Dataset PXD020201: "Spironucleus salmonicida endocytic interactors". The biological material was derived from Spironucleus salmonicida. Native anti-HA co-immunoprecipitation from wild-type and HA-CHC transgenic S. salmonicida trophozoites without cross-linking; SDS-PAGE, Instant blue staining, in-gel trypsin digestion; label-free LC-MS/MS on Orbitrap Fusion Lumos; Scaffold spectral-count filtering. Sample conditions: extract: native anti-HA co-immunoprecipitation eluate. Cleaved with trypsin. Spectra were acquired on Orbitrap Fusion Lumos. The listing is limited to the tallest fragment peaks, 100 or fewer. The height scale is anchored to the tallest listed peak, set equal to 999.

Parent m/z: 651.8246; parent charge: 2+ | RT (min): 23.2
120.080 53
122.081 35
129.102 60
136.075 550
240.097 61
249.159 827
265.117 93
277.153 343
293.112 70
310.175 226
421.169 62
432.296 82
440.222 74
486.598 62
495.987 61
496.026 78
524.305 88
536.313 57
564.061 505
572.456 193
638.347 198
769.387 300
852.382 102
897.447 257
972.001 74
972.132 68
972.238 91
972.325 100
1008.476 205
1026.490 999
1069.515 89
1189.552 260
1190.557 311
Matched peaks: y8 at 1026.490; a2 at 249.159; immonium Y at 136.075; b2 at 277.153; y9 M+1 at 1190.557; y6 at 769.387; y9 at 1189.552; y7 at 897.447; y2 at 310.175; y8-H2O at 1008.476; y5 at 638.347; YE-CO internal at 265.117; y4 at 524.305; y7-H2O++ at 440.222; YE internal at 293.112; YEQ internal at 421.169; y1-H2O at 129.102
Top hit: IYEQMNTLYK (prob. 99%)
Elemental formula: C59H91N13O18S | Intensity explained: 74% | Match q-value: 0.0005 | Source protein: Uncharacterized protein (SS50377_16659, V6LGG4) | Species: Spironucleus salmonicida | Observed mass: 1301.635 Da